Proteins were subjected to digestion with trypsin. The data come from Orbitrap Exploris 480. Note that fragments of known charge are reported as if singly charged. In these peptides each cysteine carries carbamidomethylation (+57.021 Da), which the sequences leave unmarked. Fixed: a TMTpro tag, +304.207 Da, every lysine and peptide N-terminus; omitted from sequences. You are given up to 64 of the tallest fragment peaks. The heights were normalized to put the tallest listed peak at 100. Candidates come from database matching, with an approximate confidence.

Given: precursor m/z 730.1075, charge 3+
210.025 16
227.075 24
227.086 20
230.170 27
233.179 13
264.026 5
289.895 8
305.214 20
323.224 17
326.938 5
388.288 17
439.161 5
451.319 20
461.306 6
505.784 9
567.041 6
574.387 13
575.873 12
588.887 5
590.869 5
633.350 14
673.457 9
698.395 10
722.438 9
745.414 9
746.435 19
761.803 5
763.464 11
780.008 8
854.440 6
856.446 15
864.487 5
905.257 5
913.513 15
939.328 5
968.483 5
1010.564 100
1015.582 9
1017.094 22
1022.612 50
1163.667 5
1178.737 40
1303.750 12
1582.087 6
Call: EQALKPPAMYK, probability 0.99
Theoretical neutral mass: 2187.2907 Da
Precursor mass error: +4.5 ppm
Intensity explained: 39%
Neutral mass: 2187.301 Da
Fragment annotation:
210.025 16 none
227.075 24 none
227.086 20 none
230.170 27 none
233.179 13 none
264.026 5 none
289.895 8 none
305.214 20 cleaved tag
323.224 17 none
326.938 5 none
388.288 17 none
439.161 5 none
451.319 20 y1
461.306 6 none
505.784 9 y6++
567.041 6 none
574.387 13 none
575.873 12 none
588.887 5 none
590.869 5 none
633.350 14 b3
673.457 9 none
698.395 10 none
722.438 9 b8++
745.414 9 y3
746.435 19 b4
761.803 5 none
763.464 11 none
780.008 8 none
854.440 6 none
856.446 15 none
864.487 5 none
905.257 5 none
913.513 15 y5
939.328 5 none
968.483 5 none
1010.564 100 y6
1015.582 9 none
1017.094 22 none
1022.612 50 none
1163.667 5 none
1178.737 40 b5
1303.750 12 none
1582.087 6 none